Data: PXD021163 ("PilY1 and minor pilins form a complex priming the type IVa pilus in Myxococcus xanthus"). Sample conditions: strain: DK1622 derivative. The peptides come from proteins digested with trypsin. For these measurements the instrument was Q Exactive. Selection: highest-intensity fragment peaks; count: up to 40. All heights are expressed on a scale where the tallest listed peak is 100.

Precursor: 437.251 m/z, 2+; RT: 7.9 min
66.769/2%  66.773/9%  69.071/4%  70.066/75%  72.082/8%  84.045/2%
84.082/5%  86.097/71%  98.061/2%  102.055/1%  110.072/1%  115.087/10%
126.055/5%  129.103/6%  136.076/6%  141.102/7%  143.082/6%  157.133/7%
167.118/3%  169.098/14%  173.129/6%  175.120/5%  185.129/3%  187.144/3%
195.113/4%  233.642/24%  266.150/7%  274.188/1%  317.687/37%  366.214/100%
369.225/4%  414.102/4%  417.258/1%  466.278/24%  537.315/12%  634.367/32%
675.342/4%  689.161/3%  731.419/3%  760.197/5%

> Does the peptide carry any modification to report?
No, nothing to report.

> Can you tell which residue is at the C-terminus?
R, that is, arginine.

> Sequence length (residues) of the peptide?
9 residues long.

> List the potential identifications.
- AAPPAPPPR, 99%

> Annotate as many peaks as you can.
70.066 is Imm-P | 115.087 is a2 | 141.102 is internal-AP-CO | 143.082 is b2 | 167.118 is internal-PP-CO | 169.098 is internal-AP | 175.120 is y1 | 195.113 is internal-PP | 233.642 is y4²⁺ | 266.150 is internal-APP | 317.687 is y6²⁺ | 366.214 is y7²⁺ | 369.225 is y3 | 466.278 is y4 | 537.315 is y5 | 634.367 is y6 | 731.419 is y7

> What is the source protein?
Efflux transporter, HAE1 family, MFP subunit (MXAN_5031, Q1D2D7), residues 18 to 26.

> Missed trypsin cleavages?
Missed cleavages: none.

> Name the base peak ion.
The m/z 366.214 peak is y7²⁺, meaning the last 7 residues (PPAPPPR), charge 2+.

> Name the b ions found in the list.
b2.